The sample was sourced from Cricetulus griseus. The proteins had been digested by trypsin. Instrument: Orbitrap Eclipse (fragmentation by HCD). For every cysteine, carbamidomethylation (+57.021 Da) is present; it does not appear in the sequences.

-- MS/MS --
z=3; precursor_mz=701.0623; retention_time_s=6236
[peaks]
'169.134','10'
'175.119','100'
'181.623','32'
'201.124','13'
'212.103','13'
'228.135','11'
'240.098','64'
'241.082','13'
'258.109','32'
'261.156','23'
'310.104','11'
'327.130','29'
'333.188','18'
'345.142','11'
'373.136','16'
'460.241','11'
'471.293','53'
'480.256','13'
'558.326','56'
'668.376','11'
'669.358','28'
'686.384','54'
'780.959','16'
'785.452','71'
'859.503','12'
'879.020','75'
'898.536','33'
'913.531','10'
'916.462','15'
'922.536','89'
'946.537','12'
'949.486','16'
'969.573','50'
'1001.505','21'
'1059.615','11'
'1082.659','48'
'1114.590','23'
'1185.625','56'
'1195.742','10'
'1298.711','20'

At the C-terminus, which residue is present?
K = lysine.

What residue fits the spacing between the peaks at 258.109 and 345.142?
The residue mass of serine (S) is 87.032, which matches the gap of 87.033.

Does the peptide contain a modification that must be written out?
No, none to report.

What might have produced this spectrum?
EQSPVLDHLLAIVQSPLNK, very strong

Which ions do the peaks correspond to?
228.135,int(VQ)
240.098,b2-H2O+
241.082,b2-NH3+
258.109,b2+
261.156,y2+
327.130,b3-H2O+
345.142,b3+
471.293,y4+
558.326,y5+
668.376,y6-H2O+
669.358,y6-NH3+
686.384,y6+
780.959,y14++
785.452,y7+
879.020,y16++
898.536,y8+
913.531,y17-H2O++
922.536,y17++
969.573,y9+
1001.505,b9-H2O+
1082.659,y10+
1114.590,b10-H2O+
1185.625,b11-H2O+
1195.742,y11+
1298.711,b12-H2O+

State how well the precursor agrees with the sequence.
The expected m/z is 701.0599, making the error +3.4 ppm.